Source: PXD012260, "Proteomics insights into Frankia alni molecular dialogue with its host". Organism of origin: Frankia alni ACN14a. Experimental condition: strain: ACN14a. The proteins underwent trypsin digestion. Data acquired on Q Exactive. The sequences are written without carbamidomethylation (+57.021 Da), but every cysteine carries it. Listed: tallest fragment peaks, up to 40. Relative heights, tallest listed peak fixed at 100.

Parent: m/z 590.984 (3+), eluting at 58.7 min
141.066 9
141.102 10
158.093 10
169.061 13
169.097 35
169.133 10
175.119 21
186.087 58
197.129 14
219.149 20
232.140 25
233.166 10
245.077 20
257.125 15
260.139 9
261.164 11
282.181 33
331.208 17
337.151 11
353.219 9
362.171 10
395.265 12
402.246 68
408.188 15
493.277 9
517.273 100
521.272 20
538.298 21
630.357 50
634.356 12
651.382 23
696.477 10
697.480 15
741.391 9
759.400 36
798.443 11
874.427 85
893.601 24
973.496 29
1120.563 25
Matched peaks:
- 175.119: y1+ +R
- 232.140: y2+ +G
- 331.208: y3+ +V
- 402.246: y4+ +A
- 517.273: y5+ +D
- 630.357: y6+ +I
- 759.400: y7+ +E
- 874.427: y8+ +D
- 973.496: y9+ +V
- 1120.563: y10+ +F
- 186.087: b2+ +AN
- 257.125: b3+ +A
- 538.298: b6+ +PAI
- 651.382: b7+ +I
- 741.391: y7-H2O+
- 169.061: b2-NH3+
- 337.151: b4-NH3+
- 408.188: b5-NH3+
- 521.272: b6-NH3+
- 634.356: b7-NH3+
- 158.093: a2+
- 141.102: internal-AP-CO
- 169.097: internal-AP
- 245.077: internal-DE
- 282.181: internal-PAI
- 353.219: internal-APAI
- 362.171: internal-FVD
- 395.265: internal-PAII
Candidate: ANAPAIIFVDEIDAVGR
ID confidence: 99%
Elemental formula: C79H127N21O25
Monoisotopic mass: 1769.9312 Da
Share of listed intensity explained: 84%
Bond coverage: 13 of 16
Neutral mass: 1769.930 Da
Order not shown by the fragments: A1-N2, P4-I6